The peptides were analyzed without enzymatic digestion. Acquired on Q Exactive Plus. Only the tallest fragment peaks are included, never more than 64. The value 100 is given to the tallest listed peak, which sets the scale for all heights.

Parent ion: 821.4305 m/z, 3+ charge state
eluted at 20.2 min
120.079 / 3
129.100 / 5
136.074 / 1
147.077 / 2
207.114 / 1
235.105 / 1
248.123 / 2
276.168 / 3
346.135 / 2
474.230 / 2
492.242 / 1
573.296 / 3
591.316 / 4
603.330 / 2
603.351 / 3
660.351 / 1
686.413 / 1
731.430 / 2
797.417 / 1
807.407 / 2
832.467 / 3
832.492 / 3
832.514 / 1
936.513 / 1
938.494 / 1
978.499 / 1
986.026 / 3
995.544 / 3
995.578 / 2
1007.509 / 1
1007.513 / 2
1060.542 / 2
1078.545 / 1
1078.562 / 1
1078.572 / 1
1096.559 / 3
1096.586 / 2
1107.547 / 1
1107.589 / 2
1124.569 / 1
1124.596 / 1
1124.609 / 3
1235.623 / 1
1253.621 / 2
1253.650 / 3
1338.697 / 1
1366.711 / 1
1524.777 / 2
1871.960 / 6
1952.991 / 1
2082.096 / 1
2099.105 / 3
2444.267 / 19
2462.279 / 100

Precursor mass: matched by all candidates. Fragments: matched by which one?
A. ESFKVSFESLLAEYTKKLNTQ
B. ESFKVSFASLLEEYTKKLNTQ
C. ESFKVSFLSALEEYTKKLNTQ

C, sequence ESFKVSFLSALEEYTKKLNTQ. Matched b and y ions stand at 13 for A, 16 for B and 18 for C.

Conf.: secure, 99%
Fragment assignments:
| m/z | ion |
|---|---|
| 2462.279 | p |
| 1871.960 | y16 |
| 591.316 | b5 |
| 573.296 | b5-18 |
| 120.079 | F immonium |
| 1096.559 | b10 |
| 995.544 | y8 |
| 986.026 | y17(2+) |
| 603.351 | y5 |
| 1253.650 | y10 |
| 832.492 | y7 |
| 2099.105 | y18 |
| 248.123 | y2 |
| 731.430 | y6 |
| 807.407 | b7-18 |
| 1524.777 | y13 |
| 1107.589 | y9-17 |
| 474.230 | b4-18 |
| 147.077 | y1 |
| 346.135 | b3-18 |
| 1007.513 | b9-18 |
| 492.242 | b4 |
| 1366.711 | y11 |
| 1952.991 | y17-18 |
| 136.074 | Y immonium |
| 1235.623 | y10-18 |
| 2082.096 | y18-17 |
| 938.494 | b8 |
| 1078.562 | b10-18 |
| 1338.697 | b12 |
| 1124.596 | y9 |